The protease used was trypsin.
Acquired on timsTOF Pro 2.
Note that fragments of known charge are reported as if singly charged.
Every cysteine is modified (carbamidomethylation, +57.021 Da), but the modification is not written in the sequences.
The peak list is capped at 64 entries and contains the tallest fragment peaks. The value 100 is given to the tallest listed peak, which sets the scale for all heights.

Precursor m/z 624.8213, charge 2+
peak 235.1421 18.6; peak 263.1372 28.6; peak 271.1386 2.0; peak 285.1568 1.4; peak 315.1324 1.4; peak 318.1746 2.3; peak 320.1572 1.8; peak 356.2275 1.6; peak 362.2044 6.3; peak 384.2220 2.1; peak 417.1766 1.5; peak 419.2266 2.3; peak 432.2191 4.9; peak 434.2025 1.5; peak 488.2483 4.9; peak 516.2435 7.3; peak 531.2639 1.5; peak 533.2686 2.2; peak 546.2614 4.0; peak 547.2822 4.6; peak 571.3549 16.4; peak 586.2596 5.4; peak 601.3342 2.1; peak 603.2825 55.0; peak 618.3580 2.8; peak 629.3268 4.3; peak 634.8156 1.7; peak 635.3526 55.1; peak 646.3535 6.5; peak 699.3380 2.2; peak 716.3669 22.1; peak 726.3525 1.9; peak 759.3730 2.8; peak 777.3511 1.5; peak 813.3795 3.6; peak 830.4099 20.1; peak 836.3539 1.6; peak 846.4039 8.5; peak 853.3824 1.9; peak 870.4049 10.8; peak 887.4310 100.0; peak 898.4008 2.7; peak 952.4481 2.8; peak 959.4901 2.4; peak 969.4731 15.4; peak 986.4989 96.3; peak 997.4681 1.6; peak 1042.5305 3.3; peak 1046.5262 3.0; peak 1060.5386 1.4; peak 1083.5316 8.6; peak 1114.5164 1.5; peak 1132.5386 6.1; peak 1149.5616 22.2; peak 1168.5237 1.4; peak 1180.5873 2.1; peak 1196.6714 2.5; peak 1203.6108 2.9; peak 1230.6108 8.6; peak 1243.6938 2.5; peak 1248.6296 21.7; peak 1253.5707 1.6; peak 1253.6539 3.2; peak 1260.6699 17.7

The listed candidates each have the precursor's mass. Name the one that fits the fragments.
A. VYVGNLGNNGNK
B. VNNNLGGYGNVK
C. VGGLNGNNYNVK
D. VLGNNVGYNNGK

Choose A, VYVGNLGNNGNK. b and y ions matched in the spectrum: 14 for A, 1 for B, 2 for C and 4 for D.

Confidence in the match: firm
Ion assignments:
  235.1421 a2
  263.1372 b2
  271.1386 internal VGN
  285.1568 internal GNL
  318.1746 y3
  320.1572 internal YVG
  362.2044 b3
  384.2220 internal VGNL
  419.2266 b4
  432.2191 y4
  434.2025 internal YVGN
  516.2435 b5-NH3
  533.2686 b5
  546.2614 y5
  586.2596 y6-NH3
  603.2825 y6
  618.3580 a6
  629.3268 b6-NH3
  646.3535 b6
  699.3380 y7-NH3
  716.3669 y7
  813.3795 y8-NH3
  830.4099 y8
  870.4049 y9-NH3
  887.4310 y9
  969.4731 y10-NH3
  986.4989 y10
  1132.5386 y11-NH3
  1149.5616 y11
  1248.6296 precursor